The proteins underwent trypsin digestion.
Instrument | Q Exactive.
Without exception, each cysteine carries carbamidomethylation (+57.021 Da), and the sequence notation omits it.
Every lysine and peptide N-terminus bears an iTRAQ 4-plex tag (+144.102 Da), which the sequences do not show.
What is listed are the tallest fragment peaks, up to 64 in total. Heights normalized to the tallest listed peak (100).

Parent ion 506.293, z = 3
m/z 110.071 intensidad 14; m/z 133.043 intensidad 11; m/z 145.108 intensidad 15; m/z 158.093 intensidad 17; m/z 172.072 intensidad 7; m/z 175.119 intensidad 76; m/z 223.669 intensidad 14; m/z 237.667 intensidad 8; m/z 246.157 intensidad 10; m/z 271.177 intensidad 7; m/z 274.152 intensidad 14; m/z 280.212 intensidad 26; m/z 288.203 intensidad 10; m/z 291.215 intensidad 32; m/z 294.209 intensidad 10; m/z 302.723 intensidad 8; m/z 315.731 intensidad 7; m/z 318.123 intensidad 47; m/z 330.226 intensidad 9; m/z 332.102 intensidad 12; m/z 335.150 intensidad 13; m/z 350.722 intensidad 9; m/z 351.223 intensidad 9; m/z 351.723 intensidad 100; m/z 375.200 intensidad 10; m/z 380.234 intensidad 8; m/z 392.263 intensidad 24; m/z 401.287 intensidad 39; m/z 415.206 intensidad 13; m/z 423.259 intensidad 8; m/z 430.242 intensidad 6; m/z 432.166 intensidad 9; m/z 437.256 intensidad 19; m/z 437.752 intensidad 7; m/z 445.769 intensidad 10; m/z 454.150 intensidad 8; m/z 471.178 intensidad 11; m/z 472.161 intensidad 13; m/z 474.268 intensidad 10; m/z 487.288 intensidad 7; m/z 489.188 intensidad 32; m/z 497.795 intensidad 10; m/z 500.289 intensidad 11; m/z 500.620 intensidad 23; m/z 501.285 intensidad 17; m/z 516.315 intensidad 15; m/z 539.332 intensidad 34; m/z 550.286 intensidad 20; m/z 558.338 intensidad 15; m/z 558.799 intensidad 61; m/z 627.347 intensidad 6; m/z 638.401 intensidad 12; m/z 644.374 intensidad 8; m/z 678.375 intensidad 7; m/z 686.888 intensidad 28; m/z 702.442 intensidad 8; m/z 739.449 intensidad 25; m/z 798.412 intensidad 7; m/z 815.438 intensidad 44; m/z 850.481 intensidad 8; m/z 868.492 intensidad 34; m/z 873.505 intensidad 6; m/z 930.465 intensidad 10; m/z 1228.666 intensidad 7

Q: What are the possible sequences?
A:
1) GKLDGNQDLIR - very high

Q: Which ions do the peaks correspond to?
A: y1 +R = 175.119, y2 +I = 288.203, y3 +L = 401.287, y4 +D = 516.315, y5 +Q = 644.374, y7 +GN = 815.438, y8 +D = 930.465, b2^2+ +GK = 237.667, b3^2+ +L = 294.209, b4 +D = 702.442, b4^2+ = 351.723, b5^2+ +G = 380.234, b6 +N = 873.505, b6^2+ = 437.256, b7^2+ +Q = 501.285, b8^2+ +D = 558.799, y1-NH3 = 158.093, y2-NH3 = 271.177, y5-NH3 = 627.347, y7-NH3 = 798.412, b8-NH3^2+ = 550.286, p-H2O^3+ = 500.289, p-NH3^3+ = 500.620, int(GN) = 172.072, int(KLDG) = 558.338, intact tag = 145.108